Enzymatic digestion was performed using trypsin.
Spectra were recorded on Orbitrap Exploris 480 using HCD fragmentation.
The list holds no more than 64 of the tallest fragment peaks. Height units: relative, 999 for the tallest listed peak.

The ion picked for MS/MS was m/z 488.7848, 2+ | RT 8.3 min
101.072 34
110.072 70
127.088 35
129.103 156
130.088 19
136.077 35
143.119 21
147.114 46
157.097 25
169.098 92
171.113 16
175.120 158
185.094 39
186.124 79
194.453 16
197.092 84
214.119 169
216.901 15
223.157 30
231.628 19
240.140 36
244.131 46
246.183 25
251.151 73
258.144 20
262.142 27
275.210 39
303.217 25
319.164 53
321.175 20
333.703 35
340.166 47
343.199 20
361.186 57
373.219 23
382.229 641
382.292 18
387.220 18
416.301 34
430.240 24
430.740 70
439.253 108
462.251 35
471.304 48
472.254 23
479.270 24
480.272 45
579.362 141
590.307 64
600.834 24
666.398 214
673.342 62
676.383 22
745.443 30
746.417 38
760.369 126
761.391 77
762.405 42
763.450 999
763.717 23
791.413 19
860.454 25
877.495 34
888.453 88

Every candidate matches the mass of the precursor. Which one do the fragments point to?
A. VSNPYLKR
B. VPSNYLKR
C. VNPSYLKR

C, that is, VNPSYLKR. The b and y ions that match come to 6 for A, 6 for B and 11 for C.

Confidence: 99%
Peaks accounted for: y6+ = 763.45, y6++ = 382.23, y5+ = 666.40, b2+ = 214.12, y1+ = 175.12, y4+ = 579.36, y7++ = 439.25, b2-NH3+ = 197.09, a2+ = 186.12, y7-NH3++ = 430.74, precursor-NH3++ = 480.27, int(PS) = 185.09, y6-NH3+ = 746.42, immonium Y = 136.08, y5++ = 333.70, y3+ = 416.30, y7+ = 877.50, y6-H2O+ = 745.44, int(PS-CO) = 157.10, y2+ = 303.22